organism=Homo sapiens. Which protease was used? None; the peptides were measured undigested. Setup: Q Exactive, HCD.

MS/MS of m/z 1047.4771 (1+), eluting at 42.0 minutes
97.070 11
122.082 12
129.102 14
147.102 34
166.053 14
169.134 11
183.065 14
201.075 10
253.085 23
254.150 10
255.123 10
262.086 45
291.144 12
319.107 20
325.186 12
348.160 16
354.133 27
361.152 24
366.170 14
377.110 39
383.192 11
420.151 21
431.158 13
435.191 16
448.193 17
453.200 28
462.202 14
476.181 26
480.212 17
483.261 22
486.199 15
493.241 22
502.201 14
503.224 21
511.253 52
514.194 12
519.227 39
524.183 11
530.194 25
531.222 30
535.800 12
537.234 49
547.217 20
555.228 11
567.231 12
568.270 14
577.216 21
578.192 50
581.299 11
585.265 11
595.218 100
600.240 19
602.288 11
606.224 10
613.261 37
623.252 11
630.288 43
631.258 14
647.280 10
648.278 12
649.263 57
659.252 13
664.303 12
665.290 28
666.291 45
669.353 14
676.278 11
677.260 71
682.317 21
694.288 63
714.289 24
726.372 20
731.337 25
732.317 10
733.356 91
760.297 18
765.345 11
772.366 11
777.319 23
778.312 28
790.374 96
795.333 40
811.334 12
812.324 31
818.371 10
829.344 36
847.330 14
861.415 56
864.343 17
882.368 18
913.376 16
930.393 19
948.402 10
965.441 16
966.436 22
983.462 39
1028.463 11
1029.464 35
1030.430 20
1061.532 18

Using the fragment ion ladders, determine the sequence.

The precursor at m/z 1047.4771, charge 1+, has a neutral mass of 1046.470 Da.

y-ion ladder, read starting at the C-terminus, from H2O plus a proton (19.018):
y 366.170: +347.152 = residues left unassigned
y 480.212: +114.042 = N
y 537.234: +57.022 = G
y 733.356: +196.122 = tentatively P + V, order unknown
y 790.374: +57.018 = G
y 861.415: +71.041 = A
Delta mass, final y ion to intact peptide (MH+): 186.06 = tentatively W, or A + D, or E + G, order unknown

Reading from the N-terminal end, the b series starts at a proton (1.007):
b 511.253: +510.246 = residues left unassigned
b 568.270: +57.017 = G
b 682.317: +114.047 = N
b 829.344: +147.027 = M(+15.99)
b 930.393: +101.049 = T
Final b -> MH+ less water: 99.07 = V

These steps get as far as {186.06}AG{196.122}GNM[Oxidation]TV, leaving the gaps open.

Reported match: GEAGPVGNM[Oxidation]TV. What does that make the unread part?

186.06 = GE (calculated 186.064)
196.122 = PV (calculated 196.121)
Calculated mass 1046.470 Da; observed 1046.470 Da.

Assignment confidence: 99%
Matched peaks:
ion	m/z
y8	790.374
y7	733.356
y9	861.415
b6	511.253
y5	537.234
y5-H2O	519.227
b9	829.344
precursor-H2O	1029.464
b9-NH3	812.324
b8-NH3	665.290
b6-H2O	493.241
b8	682.317
internal GNM[Oxidation]	319.107
b10	930.393
y4	480.212
b10-NH3	913.376
y3-H2O	348.160
y7-CH4SO	669.353
b7	568.270
y4-H2O	462.202
y3	366.170
internal AGPV	325.186
b9-H2O	811.334
b8-H2O	664.303
y8-H2O	772.366
internal GPV	254.150